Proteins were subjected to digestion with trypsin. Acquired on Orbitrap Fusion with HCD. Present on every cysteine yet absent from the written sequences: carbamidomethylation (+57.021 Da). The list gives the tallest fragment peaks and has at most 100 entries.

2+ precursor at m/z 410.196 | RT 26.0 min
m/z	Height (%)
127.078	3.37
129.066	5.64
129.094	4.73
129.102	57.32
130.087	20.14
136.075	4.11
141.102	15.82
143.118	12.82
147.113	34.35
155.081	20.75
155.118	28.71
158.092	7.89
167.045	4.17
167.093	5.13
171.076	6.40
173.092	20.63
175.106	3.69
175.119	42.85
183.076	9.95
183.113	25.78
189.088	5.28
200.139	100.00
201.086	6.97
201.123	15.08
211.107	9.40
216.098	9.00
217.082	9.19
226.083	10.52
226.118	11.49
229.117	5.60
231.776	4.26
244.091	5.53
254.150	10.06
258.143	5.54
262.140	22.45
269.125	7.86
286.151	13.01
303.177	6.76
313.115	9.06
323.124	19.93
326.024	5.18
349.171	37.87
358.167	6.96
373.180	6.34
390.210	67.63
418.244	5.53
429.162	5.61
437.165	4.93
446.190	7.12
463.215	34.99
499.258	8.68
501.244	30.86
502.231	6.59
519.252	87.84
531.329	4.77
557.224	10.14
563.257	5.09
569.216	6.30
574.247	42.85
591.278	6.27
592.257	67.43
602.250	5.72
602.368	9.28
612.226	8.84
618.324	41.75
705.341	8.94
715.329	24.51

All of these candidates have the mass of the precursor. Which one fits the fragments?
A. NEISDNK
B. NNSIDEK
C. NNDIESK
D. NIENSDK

Best fit: D
Matches among the b and y ions: 4 for A, 2 for B, 2 for C and 6 for D.

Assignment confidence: 99%
Explained peaks: 129.102 y1-H2O; 130.087 y1-NH3; 147.113 y1; 200.139 a2; 211.107 b2-NH3; 262.140 y2; 349.171 y3; 446.190 y4-NH3; 463.215 y4; 574.247 y5-H2O; 592.257 y5; 705.341 y6